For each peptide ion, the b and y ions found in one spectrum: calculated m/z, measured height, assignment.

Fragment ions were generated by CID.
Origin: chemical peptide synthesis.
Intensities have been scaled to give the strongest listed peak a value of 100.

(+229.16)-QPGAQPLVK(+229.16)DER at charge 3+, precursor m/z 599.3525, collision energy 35
175.119 3 y1+
304.162 50 y2+
358.229 23 b1+
512.303 2 b3+
543.329 6 y7++
583.340 6 b4+
642.877 1 y9++
671.388 2 y10++
689.435 4 b9++
711.399 11 b5+
719.914 31 y11++
746.948 100 b10++
776.446 3 y4+
811.469 11 b11++
875.515 1 y5+
1085.652 3 y7+

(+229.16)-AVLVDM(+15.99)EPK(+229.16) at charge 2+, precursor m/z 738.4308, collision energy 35
301.207 16 b1+
375.207 1 y4++
376.276 28 y1+
400.276 29 b2+
473.328 100 y2+
513.360 33 b3+
588.331 2 y8++
602.371 13 y3+
612.428 35 b4+
727.455 82 b5+
749.406 50 y4+
864.433 21 y5+
874.491 6 b6+
963.502 15 y6+
1003.533 47 b7+
1076.586 18 y7+
1100.586 10 b8+
1175.654 10 y8+

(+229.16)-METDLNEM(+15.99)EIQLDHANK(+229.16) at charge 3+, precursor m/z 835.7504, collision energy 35
349.711 25 y4++
361.211 12 b1+
376.276 50 y1+
490.253 88 b2+
527.796 25 y7++
561.356 88 y3+
584.338 38 y8++
648.859 25 y9++
698.415 62 y4+
706.328 75 b4+
722.377 25 y10++
786.898 25 y11++
813.442 88 y5+
819.412 100 b5+
900.462 38 y13++
926.526 50 y6+
933.455 38 b6+
972.948 50 b14++
1008.466 75 b15++
1054.584 50 y7+
1062.497 50 b7+
1065.488 62 b16++
1073.020 12 y16++
1167.668 25 y8+
1338.575 25 b9+
1451.660 12 b10+
1807.829 12 b13+

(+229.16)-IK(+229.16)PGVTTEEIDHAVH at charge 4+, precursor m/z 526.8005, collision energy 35
156.077 8 y1+
231.122 2 y6+++
232.124 8 y4++
255.145 4 y2+
289.638 6 y5++
326.182 5 y3+
343.254 2 b1+
346.180 12 y6++
350.760 14 b2++
410.701 5 y7++
417.539 2 y11+++
427.797 11 b4++
436.546 2 y12+++
463.241 22 y4+
475.222 4 y8++
477.331 39 b5++
576.270 2 y10++
578.268 58 y5+
587.983 5 y14+++
593.673 54 b12+++
617.352 76 b13+++
625.804 1 y11++
642.900 71 b8++
650.375 81 b14+++
691.352 15 y6+
700.512 3 b2+
702.841 3 y13++
707.421 100 b9++
763.963 9 b10++
820.395 10 y7+
821.477 38 b11++
949.437 3 y8+
1050.485 1 y9+

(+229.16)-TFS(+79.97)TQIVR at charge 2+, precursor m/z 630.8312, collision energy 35
258.169 1 y4++
274.187 15 y2+
331.218 11 b1+
387.271 26 y3+
465.726 1 y7++
478.286 13 b2+
515.330 14 y4+
616.378 100 y5+
645.285 9 b3+
746.332 3 b4+
783.376 8 y6+
874.391 18 b5+
930.444 2 y7+
987.475 18 b6+
1086.543 36 b7+

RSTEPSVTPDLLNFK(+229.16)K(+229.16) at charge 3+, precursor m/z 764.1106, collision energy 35
286.145 2 b5++
329.661 3 b6++
345.188 23 b3+
367.270 3 y2++
376.276 27 y1+
379.196 1 b7++
429.719 3 b8++
440.805 10 y3++
474.231 41 b4+
478.246 2 b9++
497.826 15 y4++
535.759 2 b10++
554.368 12 y5++
571.283 5 b5+
592.301 4 b11++
610.910 78 y6++
648.843 11 b12++
658.315 14 b6+
668.424 7 y7++
705.865 12 b13++
716.950 37 y8++
733.534 35 y2+
757.384 3 b7+
767.474 7 y9++
779.399 3 b14++
817.008 8 y10++
858.432 27 b8+
860.524 8 y11++
880.602 12 y3+
909.050 100 y12++
955.484 4 b9+
958.028 13 b15++
973.572 17 y13++
994.645 23 y4+
1024.096 8 y14++
1067.612 91 y15++
1070.511 39 b10+
1107.729 9 y5+
1183.595 8 b11+
1220.813 3 y6+
1296.679 5 b12+
1335.840 3 y7+
1410.722 2 b13+
1432.893 9 y8+
1533.940 3 y9+

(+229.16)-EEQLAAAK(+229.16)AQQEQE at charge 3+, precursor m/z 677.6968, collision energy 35
276.119 4 y2+
405.162 5 y3+
488.255 1 b2+
533.220 13 y4+
545.291 13 y7++
580.809 7 y8++
616.314 11 b3+
650.387 100 b8++
651.846 13 y10++
661.279 13 y5+
685.906 25 b9++
708.388 2 y11++
729.398 4 b4+
732.316 18 y6+
749.935 94 b10++
800.435 6 b5+
813.964 96 b11++
871.472 4 b6+
878.486 58 b12++
942.509 9 b7+
1089.574 1 y7+
1160.611 1 y8+